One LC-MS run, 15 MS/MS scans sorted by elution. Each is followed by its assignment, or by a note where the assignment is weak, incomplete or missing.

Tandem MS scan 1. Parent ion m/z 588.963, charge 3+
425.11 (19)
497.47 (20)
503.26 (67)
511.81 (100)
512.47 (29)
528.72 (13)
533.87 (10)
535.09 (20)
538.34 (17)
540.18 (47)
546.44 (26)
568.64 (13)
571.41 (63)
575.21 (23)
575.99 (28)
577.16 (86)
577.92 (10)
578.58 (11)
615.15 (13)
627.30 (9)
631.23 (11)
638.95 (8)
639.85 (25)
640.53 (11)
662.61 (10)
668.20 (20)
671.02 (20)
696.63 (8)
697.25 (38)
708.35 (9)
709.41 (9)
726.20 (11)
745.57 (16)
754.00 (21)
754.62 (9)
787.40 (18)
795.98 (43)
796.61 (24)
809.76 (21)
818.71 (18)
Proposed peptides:
1) [+42.0106]-SENNQKPTRQDLHR, 99%
Matched intensity: 39%
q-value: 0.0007
Organism: Trichococcus patagoniensis
Precursor neutral mass: 1763.867 Da
Explained peaks: y_8++ at 511.81; y_4 at 540.18; b_13++ at 795.98; y_11++ at 697.25; y_9++ at 575.99; y_10++ at 639.85; y_12++ at 754.00; b_11++ at 671.02; y_5 at 668.20; y_3 at 425.11; b_5 at 615.15; b_6-NH3 at 726.20

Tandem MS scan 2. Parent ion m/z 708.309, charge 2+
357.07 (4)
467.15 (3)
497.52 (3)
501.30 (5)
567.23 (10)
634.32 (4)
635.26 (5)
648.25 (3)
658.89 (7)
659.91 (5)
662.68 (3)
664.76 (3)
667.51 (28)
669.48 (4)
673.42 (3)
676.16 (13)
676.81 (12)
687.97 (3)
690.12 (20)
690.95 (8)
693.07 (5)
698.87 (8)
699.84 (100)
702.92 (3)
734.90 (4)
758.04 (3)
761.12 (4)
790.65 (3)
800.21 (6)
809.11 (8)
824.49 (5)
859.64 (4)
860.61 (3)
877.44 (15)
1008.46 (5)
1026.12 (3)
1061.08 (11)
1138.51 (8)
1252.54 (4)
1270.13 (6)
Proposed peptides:
1) QFNESRDMM[+15.9949]NK, 70%
2) QFNESRDM[+15.9949]MNK, 20%
The fragments leave the site open.
Organism: Trichococcus patagoniensis
Precursor neutral mass: 1414.603 Da
Explained peaks (top candidate): b_7 at 877.44; b_9-NH3 at 1138.51; b_4-H2O at 501.30; b_10-NH3 at 1252.54

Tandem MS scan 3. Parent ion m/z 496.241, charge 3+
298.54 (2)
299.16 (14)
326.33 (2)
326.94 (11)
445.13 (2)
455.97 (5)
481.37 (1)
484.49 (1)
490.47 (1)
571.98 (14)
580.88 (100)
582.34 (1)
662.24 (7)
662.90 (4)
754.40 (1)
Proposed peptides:
1) YYYSGVAQDHKR, 90%
Matched intensity: 91%
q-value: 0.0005
Organism: Trichococcus patagoniensis
Precursor neutral mass: 1485.701 Da
Explained peaks: y_10++ at 580.88; a_2 at 299.16; y_10-H2O++ at 571.98; b_2 at 326.94; y_11++ at 662.24; y_8++ at 455.97; y_6 at 754.40

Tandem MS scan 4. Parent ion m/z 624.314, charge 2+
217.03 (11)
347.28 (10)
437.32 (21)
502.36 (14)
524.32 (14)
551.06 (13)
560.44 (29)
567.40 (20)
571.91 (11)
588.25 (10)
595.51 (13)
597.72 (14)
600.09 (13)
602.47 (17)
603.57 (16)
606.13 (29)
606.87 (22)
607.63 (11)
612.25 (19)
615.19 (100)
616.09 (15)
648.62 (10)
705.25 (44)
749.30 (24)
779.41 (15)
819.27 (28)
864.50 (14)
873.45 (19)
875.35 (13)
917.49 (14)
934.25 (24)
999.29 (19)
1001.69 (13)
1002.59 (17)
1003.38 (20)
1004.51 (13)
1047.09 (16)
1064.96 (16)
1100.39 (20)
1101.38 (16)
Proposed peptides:
1) EAIDNGDSVTVK, 99%
Matched intensity: 33%
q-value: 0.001
Organism: Trichococcus patagoniensis
Precursor neutral mass: 1246.613 Da
Explained peaks: precursor-H2O++ at 615.19; y_7 at 705.25; y_8 at 819.27; y_9 at 934.25; y_11-H2O at 1100.39; y_10++ at 524.32; b_6 at 600.09; y_3 at 347.28

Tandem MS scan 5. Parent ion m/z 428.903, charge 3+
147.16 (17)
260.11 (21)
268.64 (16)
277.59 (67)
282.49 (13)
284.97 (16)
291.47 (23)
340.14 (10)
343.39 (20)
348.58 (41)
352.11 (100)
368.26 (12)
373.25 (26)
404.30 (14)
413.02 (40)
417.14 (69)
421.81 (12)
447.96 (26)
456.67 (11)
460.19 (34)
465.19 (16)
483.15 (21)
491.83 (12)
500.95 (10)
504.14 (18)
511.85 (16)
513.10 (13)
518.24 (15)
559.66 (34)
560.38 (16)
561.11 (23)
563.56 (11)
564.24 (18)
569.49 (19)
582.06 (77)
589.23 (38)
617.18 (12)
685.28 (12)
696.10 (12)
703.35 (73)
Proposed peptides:
1) FHPTVNESILK, 99%
Matched intensity: 51%
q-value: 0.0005
Organism: Trichococcus patagoniensis
Precursor neutral mass: 1283.687 Da
Explained peaks: y_6++ at 352.11; y_6 at 703.35; b_6++ at 348.58; b_7++ at 413.02; y_5 at 589.23; y_4 at 460.19; y_3 at 373.25; y_2 at 260.11; b_4 at 483.15; y_10++ or b_10++ at 569.49; b_9-H2O++ at 504.14; b_5-H2O at 564.24; y_1 at 147.16; b_4-H2O at 465.19; b_2 at 284.97; b_7-H2O++ at 404.30; b_8++ at 456.67; y_9++ at 500.95

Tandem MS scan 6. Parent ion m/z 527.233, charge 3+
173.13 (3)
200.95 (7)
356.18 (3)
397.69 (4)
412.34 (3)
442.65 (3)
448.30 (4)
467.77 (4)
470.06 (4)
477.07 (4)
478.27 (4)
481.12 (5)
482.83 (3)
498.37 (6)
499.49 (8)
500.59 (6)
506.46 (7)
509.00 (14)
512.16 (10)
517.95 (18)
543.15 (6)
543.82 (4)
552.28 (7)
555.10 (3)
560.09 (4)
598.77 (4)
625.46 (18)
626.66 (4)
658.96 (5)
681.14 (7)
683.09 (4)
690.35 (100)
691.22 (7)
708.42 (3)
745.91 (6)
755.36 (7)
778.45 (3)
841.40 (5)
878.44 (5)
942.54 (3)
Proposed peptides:
1) AEEFSSMQAEWHK, 90%
Matched intensity: 47%
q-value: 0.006
Organism: Trichococcus patagoniensis
Precursor neutral mass: 1578.677 Da
Explained peaks: y_11++ at 690.35; y_10++ at 625.46; y_8++ at 509.00; y_9++ at 552.28; b_2 at 200.95; b_4 at 477.07; a_2 at 173.13

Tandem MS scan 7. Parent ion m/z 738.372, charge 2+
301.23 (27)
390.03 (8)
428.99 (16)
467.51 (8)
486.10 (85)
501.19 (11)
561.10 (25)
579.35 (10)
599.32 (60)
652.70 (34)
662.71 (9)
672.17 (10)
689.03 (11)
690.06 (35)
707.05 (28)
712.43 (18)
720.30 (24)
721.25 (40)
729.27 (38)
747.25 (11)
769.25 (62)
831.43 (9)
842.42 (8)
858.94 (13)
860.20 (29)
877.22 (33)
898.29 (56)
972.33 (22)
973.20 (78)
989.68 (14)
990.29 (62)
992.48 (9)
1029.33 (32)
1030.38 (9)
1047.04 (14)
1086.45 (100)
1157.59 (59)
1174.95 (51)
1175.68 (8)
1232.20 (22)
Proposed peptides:
1) GNFAGMEGLLGQGPK, 99%
Matched intensity: 68%
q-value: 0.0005
Organism: Trichococcus patagoniensis
Precursor neutral mass: 1474.729 Da
Explained peaks: y_11 at 1086.45; y_5 at 486.10; b_10 at 990.29; y_8 at 769.25; y_6 at 599.32; y_12 at 1157.59; y_9 at 898.29; precursor-H2O++ at 729.27; y_13++ at 652.70; b_9 at 877.22; y_10 at 1029.33; b_9-NH3 at 860.20; b_7 at 707.05; b_6-NH3 at 561.10; b_13 at 1232.20; b_10-H2O at 972.33; y_7 at 712.43; y_4 or b_5-H2O at 428.99; b_7-H2O at 689.03; b_8-NH3 at 747.25; y_12++ at 579.35; b_4 at 390.03

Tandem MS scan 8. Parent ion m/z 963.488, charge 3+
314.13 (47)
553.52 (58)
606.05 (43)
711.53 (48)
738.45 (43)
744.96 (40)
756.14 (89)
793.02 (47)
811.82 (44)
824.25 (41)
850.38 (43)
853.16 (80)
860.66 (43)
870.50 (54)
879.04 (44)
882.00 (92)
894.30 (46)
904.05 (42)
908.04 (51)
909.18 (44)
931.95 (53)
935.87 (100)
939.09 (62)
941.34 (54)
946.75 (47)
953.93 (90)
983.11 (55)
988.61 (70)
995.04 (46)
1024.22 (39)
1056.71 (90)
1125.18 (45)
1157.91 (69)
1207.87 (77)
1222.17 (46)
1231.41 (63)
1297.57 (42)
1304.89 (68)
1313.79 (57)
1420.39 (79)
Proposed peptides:
1) ELNSLPADKVLIMC[+57.0215]TGSQGEPMAALSR, 60%
Precursor neutral mass: 2887.442 Da
Explained peaks: b_14++ at 793.02; b_23++ at 1222.17

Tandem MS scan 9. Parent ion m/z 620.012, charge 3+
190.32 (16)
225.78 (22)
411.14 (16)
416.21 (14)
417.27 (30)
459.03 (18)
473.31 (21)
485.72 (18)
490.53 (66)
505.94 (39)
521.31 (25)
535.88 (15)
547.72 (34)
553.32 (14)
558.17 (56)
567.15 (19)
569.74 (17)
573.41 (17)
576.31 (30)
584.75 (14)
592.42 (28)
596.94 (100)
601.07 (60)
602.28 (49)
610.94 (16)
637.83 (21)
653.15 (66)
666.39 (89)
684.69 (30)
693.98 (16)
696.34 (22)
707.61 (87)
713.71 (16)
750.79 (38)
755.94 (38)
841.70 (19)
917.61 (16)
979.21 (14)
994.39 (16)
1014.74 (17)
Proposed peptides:
1) VKVLLIPTDEEMMIAR, 90%
Matched intensity: 16%
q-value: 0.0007
Organism: Trichococcus patagoniensis
Precursor neutral mass: 1857.014 Da
Explained peaks: y_10++ at 596.94; y_4 or b_9++ at 490.53; b_13++ or y_6 at 750.79

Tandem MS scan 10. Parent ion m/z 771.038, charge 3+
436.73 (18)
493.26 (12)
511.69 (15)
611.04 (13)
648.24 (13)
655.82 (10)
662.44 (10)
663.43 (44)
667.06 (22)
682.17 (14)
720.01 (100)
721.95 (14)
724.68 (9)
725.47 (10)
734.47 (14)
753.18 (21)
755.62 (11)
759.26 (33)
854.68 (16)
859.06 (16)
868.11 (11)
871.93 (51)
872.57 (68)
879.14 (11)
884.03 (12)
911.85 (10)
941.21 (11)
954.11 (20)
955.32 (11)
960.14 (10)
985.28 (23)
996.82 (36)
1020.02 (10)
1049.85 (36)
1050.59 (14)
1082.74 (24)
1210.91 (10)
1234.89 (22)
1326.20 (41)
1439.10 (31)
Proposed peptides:
1) FGIEC[+57.0215]TFVDQELPEEEIQK, 60%
Precursor neutral mass: 2310.092 Da
Explained peaks: b_12++ at 720.01; b_11++ at 663.43; b_11 at 1326.20; b_18++ or y_18++ at 1082.74; y_8 at 985.28; b_8 at 954.11; y_7++ at 436.73; y_8++ at 493.26

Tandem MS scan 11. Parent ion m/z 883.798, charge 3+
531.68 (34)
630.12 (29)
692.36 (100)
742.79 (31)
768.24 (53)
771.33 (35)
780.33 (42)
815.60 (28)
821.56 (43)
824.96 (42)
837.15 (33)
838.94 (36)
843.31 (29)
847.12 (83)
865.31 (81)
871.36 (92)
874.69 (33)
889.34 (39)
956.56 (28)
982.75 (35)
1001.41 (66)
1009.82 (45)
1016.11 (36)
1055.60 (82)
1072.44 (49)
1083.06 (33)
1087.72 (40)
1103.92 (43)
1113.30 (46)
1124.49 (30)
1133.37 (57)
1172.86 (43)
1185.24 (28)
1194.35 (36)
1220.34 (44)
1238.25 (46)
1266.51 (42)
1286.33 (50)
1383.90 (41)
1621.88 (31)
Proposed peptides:
1) HVTELLPVIYTPTIADTVM[+15.9949]NYSR, 99%
Matched intensity: 31%
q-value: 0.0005
Organism: Trichococcus patagoniensis
Precursor neutral mass: 2648.372 Da
Explained peaks: y_12++ at 692.36; y_8 at 1001.41; y_11 at 1286.33; y_9 at 1072.44; b_22++ at 1238.25; b_20++ at 1113.30; b_11 at 1266.51; b_8 at 889.34; b_21++ at 1194.35; b_18++ at 982.75; y_13++ at 742.79; y_10 at 1185.24

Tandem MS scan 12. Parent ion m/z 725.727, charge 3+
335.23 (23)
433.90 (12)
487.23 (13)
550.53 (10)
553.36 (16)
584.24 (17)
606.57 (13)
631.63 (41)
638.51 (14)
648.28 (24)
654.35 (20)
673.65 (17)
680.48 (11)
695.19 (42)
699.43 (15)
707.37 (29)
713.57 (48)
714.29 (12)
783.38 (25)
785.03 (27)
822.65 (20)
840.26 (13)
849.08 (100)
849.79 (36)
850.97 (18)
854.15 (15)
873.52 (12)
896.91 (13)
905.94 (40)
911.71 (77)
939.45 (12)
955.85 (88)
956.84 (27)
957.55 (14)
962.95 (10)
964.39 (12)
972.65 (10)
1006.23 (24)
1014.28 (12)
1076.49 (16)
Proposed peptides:
1) LTPANLAGM[+15.9949]ITLIEDGTISTK, 90%
Matched intensity: 26%
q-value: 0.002
Organism: Trichococcus patagoniensis
Precursor neutral mass: 2174.159 Da
Explained peaks: b_19-H2O++ at 955.85; y_15++ at 783.38; b_20-H2O++ at 1006.23; y_3 at 335.23; b_13-H2O++ at 654.35; y_10 at 1076.49; y_17++ at 896.91; y_16++ at 840.26; y_6 or b_12++ at 606.57; b_19++ at 964.39; b_11++ at 550.53

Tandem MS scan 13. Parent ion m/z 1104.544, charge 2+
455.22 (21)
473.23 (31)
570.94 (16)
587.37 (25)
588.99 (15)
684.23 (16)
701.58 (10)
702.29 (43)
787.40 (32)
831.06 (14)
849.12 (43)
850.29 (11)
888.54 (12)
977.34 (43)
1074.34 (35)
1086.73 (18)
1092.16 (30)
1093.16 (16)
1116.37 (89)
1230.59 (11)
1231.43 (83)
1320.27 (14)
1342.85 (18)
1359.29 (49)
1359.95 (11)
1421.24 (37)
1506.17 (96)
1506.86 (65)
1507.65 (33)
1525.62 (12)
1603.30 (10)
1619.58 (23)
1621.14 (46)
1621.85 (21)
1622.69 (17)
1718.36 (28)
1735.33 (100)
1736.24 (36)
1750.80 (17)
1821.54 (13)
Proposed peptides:
1) GSEIAMIFQDPMTSLNPTQK, 99%
Matched intensity: 63%
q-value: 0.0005
Organism: Trichococcus patagoniensis
Precursor neutral mass: 2207.073 Da
Explained peaks: y_10 at 1116.37; y_11 at 1231.43; y_13 at 1506.86; y_12 at 1359.29; b_7 at 702.29; b_8 at 849.12; b_9 at 977.34; b_10-H2O at 1074.34; y_7 at 787.40; y_4 at 473.23; b_10 at 1092.16; y_5 at 587.37; y_14 at 1619.58; b_15 at 1621.85; y_4-H2O at 455.22; b_15 isotope at 1622.69; y_15 at 1750.80; b_7-H2O at 684.23; b_10 isotope at 1093.16; b_6-H2O at 570.94; b_6 at 588.99; b_8-H2O at 831.06; b_12 at 1320.27; y_16 at 1821.54; y_8 at 888.54; b_8 isotope at 850.29

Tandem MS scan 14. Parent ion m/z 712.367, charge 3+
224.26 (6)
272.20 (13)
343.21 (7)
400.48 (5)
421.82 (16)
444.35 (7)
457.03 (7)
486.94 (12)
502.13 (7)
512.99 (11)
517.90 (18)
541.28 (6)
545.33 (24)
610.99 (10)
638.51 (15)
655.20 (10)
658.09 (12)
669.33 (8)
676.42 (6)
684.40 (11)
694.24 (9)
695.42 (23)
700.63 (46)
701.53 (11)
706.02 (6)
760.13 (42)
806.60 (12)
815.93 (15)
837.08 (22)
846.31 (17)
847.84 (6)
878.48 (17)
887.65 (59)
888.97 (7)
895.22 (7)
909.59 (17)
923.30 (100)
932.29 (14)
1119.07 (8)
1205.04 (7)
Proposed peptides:
1) MANGIADDFVSTALLATTAPR, 90%
Matched intensity: 46%
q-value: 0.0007
Organism: Trichococcus patagoniensis
Precursor neutral mass: 2134.079 Da
Explained peaks: b_19-H2O++ at 923.30; b_15++ at 760.13; y_5 at 545.33; b_10++ at 517.90; b_17++ at 846.31; y_8++ at 421.82; y_16-H2O++ at 815.93; b_13-H2O++ at 638.51; b_19++ at 932.29; y_2 at 272.20; b_7-H2O at 655.20; y_4 at 444.35; y_3 at 343.21; b_6-NH3 at 541.28

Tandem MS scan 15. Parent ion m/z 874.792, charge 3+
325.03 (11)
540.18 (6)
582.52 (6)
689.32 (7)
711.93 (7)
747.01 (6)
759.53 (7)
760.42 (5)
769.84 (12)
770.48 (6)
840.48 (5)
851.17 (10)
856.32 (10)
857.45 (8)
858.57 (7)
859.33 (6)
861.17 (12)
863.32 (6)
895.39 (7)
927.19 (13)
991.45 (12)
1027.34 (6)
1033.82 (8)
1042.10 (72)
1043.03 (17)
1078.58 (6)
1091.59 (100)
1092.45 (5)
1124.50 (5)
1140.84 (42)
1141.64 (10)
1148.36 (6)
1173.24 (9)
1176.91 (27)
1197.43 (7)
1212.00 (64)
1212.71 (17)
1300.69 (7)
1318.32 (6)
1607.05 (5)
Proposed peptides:
1) AQAAVVTEMDLLSTYAADLQDKIR, 90%
Matched intensity: 66%
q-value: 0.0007
Organism: Trichococcus patagoniensis
Precursor neutral mass: 2621.354 Da
Explained peaks: y_19++ at 1091.59; y_18++ at 1042.10; y_22++ at 1212.00; y_20++ at 1140.84; y_21++ at 1176.91; y_16++ at 927.19; y_17++ at 991.45; y_15++ at 861.17; b_4-NH3 at 325.03; y_23+++ at 851.17; y_18-NH3++ at 1033.82; b_8 at 770.48; b_6 at 540.18; y_14 at 1607.05

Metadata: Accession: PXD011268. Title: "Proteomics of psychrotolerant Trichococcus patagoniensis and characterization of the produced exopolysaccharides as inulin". Sample organism: Trichococcus patagoniensis. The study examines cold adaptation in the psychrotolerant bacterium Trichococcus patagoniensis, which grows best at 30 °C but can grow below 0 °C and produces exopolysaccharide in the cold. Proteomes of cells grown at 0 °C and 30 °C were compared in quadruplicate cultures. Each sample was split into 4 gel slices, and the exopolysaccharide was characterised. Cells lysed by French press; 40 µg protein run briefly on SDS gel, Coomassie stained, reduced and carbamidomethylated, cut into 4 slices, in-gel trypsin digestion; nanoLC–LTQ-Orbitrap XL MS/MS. Conditions of this sample: strain: DSM 18806T; material: cells; treatment: growth at 30 °C; extract: French press lysate, in-gel tryptic digest; fraction: gel slice b. Digestion was done with trypsin. Fragmentation was done with CID. Fragment tolerance: 0.5 m/z.